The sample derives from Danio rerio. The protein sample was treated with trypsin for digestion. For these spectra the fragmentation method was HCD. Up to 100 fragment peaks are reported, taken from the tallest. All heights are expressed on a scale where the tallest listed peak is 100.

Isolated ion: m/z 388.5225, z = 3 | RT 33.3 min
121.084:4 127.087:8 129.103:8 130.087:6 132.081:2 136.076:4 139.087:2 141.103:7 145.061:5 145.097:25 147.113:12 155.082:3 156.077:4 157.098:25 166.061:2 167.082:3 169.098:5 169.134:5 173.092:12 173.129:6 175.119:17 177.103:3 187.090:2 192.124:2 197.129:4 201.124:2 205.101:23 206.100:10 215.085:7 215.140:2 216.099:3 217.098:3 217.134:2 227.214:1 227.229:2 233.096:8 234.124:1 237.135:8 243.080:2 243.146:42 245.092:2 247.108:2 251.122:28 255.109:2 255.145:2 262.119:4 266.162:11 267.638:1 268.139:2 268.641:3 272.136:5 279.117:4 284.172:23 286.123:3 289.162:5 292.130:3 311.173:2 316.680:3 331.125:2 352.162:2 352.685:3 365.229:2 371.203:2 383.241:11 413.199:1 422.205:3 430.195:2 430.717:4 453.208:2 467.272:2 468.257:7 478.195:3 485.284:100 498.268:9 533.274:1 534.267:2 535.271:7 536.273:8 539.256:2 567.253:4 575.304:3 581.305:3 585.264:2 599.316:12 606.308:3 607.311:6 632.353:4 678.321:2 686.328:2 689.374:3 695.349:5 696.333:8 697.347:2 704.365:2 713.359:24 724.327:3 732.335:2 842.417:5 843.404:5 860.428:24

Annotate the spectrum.
y1 +K = 147.113, y2 +H = 284.172, y3 +V = 383.241, y3²⁺ = 192.124, y4 +D = 498.268, y5 +T = 599.316, y6 +N = 713.359, y7 +F = 860.428, y7²⁺ = 430.717, b2 +AT = 173.092, y1-H2O = 129.103, y1-NH3 = 130.087, y2-H2O = 266.162, y3-H2O = 365.229, y5-H2O = 581.305, y6-H2O = 695.349, y6-NH3 = 696.333, y7-H2O = 842.417, y7-NH3 = 843.404, y7-NH3²⁺ = 422.205, b2-H2O = 155.082, b3-H2O = 286.123, a2 = 145.097, internal NTD = 331.125, internal DVH = 352.162, internal NTDV = 430.195, internal TDVH = 453.208, internal FNTD = 478.195

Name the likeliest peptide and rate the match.
ATMFNTDVHK [0.99]

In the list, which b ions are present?
b2.

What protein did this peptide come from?
Glutathione S-transferase omega (gsto2, A0AB32T4I1), residues 270 to 279.

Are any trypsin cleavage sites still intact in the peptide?
Missed cleavages: none.

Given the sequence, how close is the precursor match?
The m/z should be 388.5220 in theory, so the error is +1.4 ppm.